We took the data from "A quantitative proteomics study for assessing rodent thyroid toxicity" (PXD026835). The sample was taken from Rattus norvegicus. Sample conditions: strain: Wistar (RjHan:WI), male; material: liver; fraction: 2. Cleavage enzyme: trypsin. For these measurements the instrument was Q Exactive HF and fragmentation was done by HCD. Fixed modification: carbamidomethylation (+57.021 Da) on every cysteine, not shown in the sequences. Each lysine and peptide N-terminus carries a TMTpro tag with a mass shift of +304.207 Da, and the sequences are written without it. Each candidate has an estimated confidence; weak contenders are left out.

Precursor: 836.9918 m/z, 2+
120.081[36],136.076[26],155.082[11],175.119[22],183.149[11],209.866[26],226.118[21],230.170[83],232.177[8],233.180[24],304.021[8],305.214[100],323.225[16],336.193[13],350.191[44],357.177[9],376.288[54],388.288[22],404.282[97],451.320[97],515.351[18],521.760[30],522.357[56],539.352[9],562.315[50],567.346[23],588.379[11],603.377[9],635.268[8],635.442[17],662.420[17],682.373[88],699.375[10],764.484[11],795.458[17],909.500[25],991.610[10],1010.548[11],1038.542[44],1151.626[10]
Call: VYDLNEIAK
Confidence in the match: 99%
PTMs: only the fixed ones
Elemental formula: C64[13C]14H127N13[15N]4O22
Calculated monoisotopic mass: 1671.9693 Da
Labelled peaks:
  136.076 immonium Y
  305.214 intact tag
  357.177 internal-LNE
  376.288 a(1)
  404.282 b(1)
  451.320 y(1)
  522.357 y(2)
  539.352 a(2)
  567.346 b(2)
  635.442 y(3)
  682.373 b(3)
  764.484 y(4)
  795.458 b(4)
  909.500 b(5)
  991.610 y(6)
  1010.548 a(6)
  1038.542 b(6)
  1151.626 b(7)